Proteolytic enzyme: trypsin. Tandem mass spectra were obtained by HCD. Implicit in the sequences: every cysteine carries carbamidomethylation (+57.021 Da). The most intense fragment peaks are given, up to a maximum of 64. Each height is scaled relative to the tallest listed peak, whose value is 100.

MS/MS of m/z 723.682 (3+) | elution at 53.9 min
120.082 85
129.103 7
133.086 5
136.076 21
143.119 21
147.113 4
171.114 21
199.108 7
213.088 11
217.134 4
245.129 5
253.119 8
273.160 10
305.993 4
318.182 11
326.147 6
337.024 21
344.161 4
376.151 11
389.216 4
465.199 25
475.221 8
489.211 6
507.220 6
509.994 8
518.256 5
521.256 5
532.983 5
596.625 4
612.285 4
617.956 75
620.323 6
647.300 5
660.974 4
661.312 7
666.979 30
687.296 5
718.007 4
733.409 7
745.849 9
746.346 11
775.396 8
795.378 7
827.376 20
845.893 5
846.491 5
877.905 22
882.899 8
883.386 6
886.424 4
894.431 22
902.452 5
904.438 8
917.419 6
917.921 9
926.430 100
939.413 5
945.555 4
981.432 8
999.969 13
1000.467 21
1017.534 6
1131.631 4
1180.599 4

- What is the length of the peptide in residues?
  It contains 17 residues.

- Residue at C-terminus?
  The residue is lysine (K).

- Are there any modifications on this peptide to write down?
  Affirmative: oxidation on M8.

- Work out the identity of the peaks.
  147.113 y1, 389.216 y3, 518.256 y4, 647.300 y5, 775.396 y6, 904.438 y7, 1017.534 y8, 1180.599 y9, 745.849 y11^2, 827.376 y12^2, 877.905 y13^2, 926.430 y14^2, 617.956 y14^3, 999.969 y15^2, 666.979 y15^3, 171.114 b2, 318.182 b3, 129.103 y1-18, 886.424 y7-18, 795.378 y12-64^2, 894.431 y14-64^2, 917.419 y14-18^2, 917.921 y14-17^2, 939.413 b15-17^2, 143.119 a2, 718.007 precursor-17^3, 199.108 internal PT, 217.134 internal FP-28, 245.129 internal FP, 120.082 imm. F, 136.076 imm. Y, 746.346 y11^2 isotope, 1000.467 y15^2 isotope

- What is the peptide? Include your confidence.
  GLFPTYYM[Oxidation]YLEKEENQK
How sure: 99%
Could also be: none close